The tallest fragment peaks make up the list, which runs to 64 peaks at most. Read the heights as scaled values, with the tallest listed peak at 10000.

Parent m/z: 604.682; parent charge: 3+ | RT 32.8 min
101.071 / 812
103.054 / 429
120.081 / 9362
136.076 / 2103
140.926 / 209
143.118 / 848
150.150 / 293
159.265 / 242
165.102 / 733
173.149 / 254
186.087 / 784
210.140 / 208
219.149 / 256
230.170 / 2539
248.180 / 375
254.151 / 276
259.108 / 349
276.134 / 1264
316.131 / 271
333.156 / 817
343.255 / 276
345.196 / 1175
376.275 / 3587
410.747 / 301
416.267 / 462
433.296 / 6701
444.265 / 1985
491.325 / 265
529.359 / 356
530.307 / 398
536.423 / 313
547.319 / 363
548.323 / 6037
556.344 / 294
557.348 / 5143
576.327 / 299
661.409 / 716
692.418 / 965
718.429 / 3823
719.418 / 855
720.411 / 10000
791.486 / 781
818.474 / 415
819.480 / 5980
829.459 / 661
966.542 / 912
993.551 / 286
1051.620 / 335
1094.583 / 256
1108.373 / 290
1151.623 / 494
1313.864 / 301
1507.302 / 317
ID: (+229.16)-DVLYVFQGIDGK(+229.16) - 99%
PTMs: a TMT 6/10/11-plex tag on the N-terminus and a TMT 6/10/11-plex tag on K12
Elemental formula: C79[13C]8H136N16[15N]2O23
Monoisotopic mass: 1811.0235 Da
Matched intensity: 88%
Cleavages seen: 11 of 11
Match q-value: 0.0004
Ion assignments:
720.41 → b4
120.08 → Imm-F
433.30 → y2
548.32 → y3
819.48 → b5
557.35 → b3
718.43 → y5
376.28 → y1
230.17 → cleaved tag
136.08 → Imm-Y
444.27 → b2
276.13 → int(FQ)
345.20 → b1
692.42 → a4
966.54 → b6
333.16 → int(FQG)
101.07 → Imm-Q
186.09 → int(QG)
791.49 → a5
661.41 → y4
829.46 → y6-NH3
1151.62 → b8
416.27 → a2
530.31 → y3-H2O
529.36 → a3
993.55 → y7

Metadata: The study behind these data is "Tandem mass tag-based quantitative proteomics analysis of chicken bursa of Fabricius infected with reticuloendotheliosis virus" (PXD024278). This sample is of Gallus gallus origin. Conditions of this sample: strain: specific-pathogen-free chicken; material: bursa of Fabricius; fraction: 5. The proteins were cleaved with trypsin. Fragmentation: HCD; instrument: Q Exactive Plus.